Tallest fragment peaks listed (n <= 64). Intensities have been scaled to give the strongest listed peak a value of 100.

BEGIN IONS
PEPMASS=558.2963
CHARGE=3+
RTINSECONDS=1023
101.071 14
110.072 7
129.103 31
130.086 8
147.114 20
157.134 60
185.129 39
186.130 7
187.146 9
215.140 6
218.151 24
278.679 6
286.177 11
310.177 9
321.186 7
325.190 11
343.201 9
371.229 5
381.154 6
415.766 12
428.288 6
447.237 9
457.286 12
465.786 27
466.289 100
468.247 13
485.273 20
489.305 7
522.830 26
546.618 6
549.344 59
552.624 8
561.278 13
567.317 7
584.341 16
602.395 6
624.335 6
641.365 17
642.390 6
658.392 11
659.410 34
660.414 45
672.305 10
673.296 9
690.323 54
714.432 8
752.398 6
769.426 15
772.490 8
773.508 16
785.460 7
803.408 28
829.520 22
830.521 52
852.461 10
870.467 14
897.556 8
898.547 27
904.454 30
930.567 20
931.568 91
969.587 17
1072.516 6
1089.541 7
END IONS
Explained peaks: 101.07 immonium Q, 110.07 immonium H, 129.10 y1-H2O, 130.09 y1-NH3, 147.11 y1, 310.18 y2, 321.19 b6++, 325.19 int QTI-H2O, 343.20 int QTI, 371.23 b3, 381.15 int ENH, 447.24 y3, 468.25 b4-NH3, 485.27 b4, 552.62 prec-NH3+++, 561.28 y4, 567.32 b5-NH3, 584.34 b5, 624.34 b6-NH3, 641.37 b6, 672.31 y5-H2O, 673.30 y5-NH3, 690.32 y5, 752.40 b7-NH3, 769.43 b7, 803.41 y6, 852.46 b8-H2O, 870.47 b8, 904.45 y7, 1072.52 y9-NH3, 1089.54 y9
What it could be:
1. KLENVGQTIENHYK (prob. 99%)
PTMs: none | Calculated monoisotopic mass: 1671.8580 Da | Cleavages seen: 11 of 13 | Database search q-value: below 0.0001 | Protein match: Phosphoenolpyruvate synthase (ppsA, Q6LY97) | Measured neutral mass: 1671.867 Da

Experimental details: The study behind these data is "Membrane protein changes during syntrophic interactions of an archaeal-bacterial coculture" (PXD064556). The study covers Nitratidesulfovibrio vulgaris str. Hildenborough and Methanococcus maripaludis S2. The sample: material: whole cells; medium: CCMA medium, anaerobic, 37 °C; time: stationary phase. Proteins were cut into peptides with trypsin. Spectra were recorded on Orbitrap Exploris 480 using HCD fragmentation.